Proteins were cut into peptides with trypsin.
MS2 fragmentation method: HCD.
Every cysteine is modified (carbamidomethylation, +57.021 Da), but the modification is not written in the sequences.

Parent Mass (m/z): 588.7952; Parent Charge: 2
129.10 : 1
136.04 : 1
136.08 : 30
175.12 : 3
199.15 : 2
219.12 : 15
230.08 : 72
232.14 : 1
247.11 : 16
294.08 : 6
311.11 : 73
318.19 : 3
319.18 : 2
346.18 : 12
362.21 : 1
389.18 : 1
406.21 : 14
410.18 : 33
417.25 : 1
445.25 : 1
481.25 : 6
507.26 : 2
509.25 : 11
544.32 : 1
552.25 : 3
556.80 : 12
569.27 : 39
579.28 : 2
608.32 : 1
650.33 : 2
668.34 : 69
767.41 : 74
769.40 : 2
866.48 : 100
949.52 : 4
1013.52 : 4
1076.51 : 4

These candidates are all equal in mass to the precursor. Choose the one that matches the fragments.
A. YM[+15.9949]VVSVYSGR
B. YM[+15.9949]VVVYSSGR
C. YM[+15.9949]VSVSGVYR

Option B, YM[+15.9949]VVVYSSGR.

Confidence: 99%
Fragment assignments: 175.12 y1; 232.14 y2; 319.18 y3; 406.21 y4; 569.27 y5; 668.34 y6; 767.41 y7; 866.48 y8; 1013.52 y9; 507.26 y9(2+); 311.11 b2; 410.18 b3; 509.25 b4; 608.32 b5; 389.18 y4-NH3; 552.25 y5-NH3; 650.33 y6-H2O; 949.52 y9-CH4SO; 247.11 b2-CH4SO; 346.18 b3-CH4SO; 445.25 b4-CH4SO; 544.32 b5-CH4SO; 481.25 a4; 556.80 p-CH4SO(2+); 199.15 internal VV; 362.21 internal VVY; 136.08 Y immonium